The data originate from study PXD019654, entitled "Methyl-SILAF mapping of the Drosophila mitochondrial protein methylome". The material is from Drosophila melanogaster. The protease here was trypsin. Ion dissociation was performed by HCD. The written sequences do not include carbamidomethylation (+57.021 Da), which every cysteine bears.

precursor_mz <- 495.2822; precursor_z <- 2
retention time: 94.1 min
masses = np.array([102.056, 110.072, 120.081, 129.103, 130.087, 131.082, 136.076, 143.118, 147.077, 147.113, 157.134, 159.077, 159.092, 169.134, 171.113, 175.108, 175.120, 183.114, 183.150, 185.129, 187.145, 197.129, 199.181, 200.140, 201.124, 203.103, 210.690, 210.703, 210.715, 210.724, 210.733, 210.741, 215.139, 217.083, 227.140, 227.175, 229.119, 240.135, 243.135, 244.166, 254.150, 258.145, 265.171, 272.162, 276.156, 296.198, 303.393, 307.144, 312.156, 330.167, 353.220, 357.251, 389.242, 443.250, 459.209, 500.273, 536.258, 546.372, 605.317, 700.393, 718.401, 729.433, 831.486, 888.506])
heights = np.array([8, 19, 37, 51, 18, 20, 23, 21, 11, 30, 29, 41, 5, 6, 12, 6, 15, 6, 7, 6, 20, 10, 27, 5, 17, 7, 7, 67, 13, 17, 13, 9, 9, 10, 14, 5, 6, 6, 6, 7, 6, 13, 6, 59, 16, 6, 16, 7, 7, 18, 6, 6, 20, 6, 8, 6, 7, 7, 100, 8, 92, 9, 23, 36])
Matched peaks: y1 +K 147.113, y2 +E 276.156, y3 +L 389.242, y5 +SE 605.317, y6 +I 718.401, y7 +L 831.486, y8 +G 888.506, b2 +TG 159.077, b3 +L 272.162, y1-H2O 129.103, y1-NH3 130.087, y2-H2O 258.145, y4-H2O 500.273, y6-H2O 700.393, b3-H2O 254.150, a2 131.082, a3 244.166, int GL-CO 143.118, int GL 171.113, int IS-H2O 183.114, int LI-CO 199.181, int IS 201.124, int EL-CO 215.139, int SE 217.083, int LI 227.175, int EL 243.135, int ISE-H2O 312.156, int ISE 330.167, int LISE 443.250, int SELE 459.209, immonium E 102.056
Peptide call: TGLISELEK
Certainty: near certain, 99%
Modifications: none; Backbone bonds with an ion: 7 of 8; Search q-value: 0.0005; Protein: AT14148p (Sccpdh1, Q9VN86); Protein positions: 409-417; Neutral mass: 988.550 Da; Stretches of unproven order: S5-E6